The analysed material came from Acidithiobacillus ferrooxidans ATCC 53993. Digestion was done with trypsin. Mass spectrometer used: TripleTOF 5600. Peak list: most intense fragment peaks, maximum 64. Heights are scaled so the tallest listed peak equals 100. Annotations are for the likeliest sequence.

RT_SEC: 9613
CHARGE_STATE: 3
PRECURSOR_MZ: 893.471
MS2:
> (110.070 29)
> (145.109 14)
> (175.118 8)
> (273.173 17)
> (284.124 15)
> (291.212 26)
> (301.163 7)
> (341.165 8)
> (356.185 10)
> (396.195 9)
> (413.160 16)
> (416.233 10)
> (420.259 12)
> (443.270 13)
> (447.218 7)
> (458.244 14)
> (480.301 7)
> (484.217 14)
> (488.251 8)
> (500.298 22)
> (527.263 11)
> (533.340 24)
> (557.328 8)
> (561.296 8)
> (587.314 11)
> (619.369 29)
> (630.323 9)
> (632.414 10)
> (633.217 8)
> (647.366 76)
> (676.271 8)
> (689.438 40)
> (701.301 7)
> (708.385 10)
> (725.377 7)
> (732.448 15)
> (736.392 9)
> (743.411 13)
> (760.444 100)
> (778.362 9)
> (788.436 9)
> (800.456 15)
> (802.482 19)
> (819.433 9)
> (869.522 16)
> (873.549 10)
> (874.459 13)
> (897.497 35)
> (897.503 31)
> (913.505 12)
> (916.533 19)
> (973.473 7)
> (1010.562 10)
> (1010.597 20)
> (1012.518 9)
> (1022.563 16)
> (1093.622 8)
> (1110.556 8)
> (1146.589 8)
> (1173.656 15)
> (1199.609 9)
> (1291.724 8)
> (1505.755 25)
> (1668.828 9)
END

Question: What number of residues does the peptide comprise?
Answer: 22 residues long.

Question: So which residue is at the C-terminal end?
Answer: Lysine (K).

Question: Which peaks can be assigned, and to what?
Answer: y1 +K(itraq4) = 291.212 | y2 +E = 420.259 | y3 +L = 533.340 | y4 +V = 632.414 | y5 +G = 689.438 | y7 +AI = 873.549 | y8 +C(mmts) = 1022.563 | y13 = 1505.755 | y14 +Y = 1668.828 | b1 +(itraq4)-Q = 273.173 | b3 +IG = 443.270 | b4 +G = 500.298 | b5 +F = 647.366 | b6 +L = 760.444 | b7 +H = 897.503 | b8 +L = 1010.597 | b9 +Y = 1173.656 | b6-NH3 = 743.411 | a5 = 619.369 | int. PGE = 284.124 | imm(H) = 110.070 | whole tag = 145.109

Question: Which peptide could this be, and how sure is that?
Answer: (itraq4)-QIGGFLHLYPGEEAC(mmts)AIGVLEK(itraq4), 99%